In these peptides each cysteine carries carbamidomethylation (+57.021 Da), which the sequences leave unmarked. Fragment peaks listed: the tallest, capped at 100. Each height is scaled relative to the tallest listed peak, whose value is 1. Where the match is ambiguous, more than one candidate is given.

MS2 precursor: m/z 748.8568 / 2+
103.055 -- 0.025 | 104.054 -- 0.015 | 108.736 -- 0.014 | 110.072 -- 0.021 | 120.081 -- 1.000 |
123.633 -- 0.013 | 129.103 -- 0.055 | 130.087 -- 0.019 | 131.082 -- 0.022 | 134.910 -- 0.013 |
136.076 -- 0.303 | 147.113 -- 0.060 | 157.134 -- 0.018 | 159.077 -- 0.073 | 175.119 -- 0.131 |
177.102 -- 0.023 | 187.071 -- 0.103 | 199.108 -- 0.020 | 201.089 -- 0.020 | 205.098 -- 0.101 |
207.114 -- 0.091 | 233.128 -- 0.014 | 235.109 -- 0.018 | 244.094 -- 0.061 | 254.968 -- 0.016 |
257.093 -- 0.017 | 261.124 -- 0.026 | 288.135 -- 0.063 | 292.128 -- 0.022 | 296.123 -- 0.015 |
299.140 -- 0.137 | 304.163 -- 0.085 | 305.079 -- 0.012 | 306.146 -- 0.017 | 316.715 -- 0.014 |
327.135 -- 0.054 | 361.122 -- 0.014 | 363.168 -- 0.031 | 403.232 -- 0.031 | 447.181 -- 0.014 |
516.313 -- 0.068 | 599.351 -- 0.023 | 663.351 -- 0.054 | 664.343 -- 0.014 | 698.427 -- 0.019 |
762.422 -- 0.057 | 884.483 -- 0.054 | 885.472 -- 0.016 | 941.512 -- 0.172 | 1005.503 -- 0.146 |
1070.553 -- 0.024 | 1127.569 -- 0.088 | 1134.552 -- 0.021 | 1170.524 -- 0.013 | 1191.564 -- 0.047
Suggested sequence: ASFGEGGEVM[Oxidation]LVER, probability 99%
Theoretical neutral mass: 1495.6977 Da | Mass error: +0.9 ppm | Intensity explained: 74% | Backbone bonds with an ion: 10 of 13 | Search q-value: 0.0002 | Measured neutral mass: 1495.699 Da
Assigned peaks: 120.081 -> immonium F; 941.512 -> y9-CH4SO; 1005.503 -> y9; 175.119 -> y1; 187.071 -> internal GE; 205.098 -> internal FG; 207.114 -> internal SF-CO; 1127.569 -> y11-CH4SO; 304.163 -> y2; 159.077 -> b2; 516.313 -> y4; 288.135 -> b3-H2O; 244.094 -> internal GEG; 762.422 -> y6; 663.351 -> y5; 884.483 -> y8-CH4SO; 1191.564 -> y11; 403.232 -> y3; 363.168 -> b4; 1070.553 -> y10-CH4SO; 177.102 -> internal FG-CO; 599.351 -> y5-CH4SO; 292.128 -> internal SFG; 131.082 -> a2; 1134.552 -> y10; 698.427 -> y6-CH4SO; 235.109 -> internal SF; 306.146 -> b3; 104.054 -> immonium M

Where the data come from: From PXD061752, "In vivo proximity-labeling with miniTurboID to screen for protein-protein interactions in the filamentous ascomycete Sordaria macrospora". Taxon: Sordaria macrospora. The sample: material: mycelium, biotin affinity-enriched proteins; medium: Biomalt maize medium. Protease used: trypsin. The spectra were recorded on Q Exactive HF. Where isotope peaks gave a fragment's charge, it was converted to its singly charged m/z.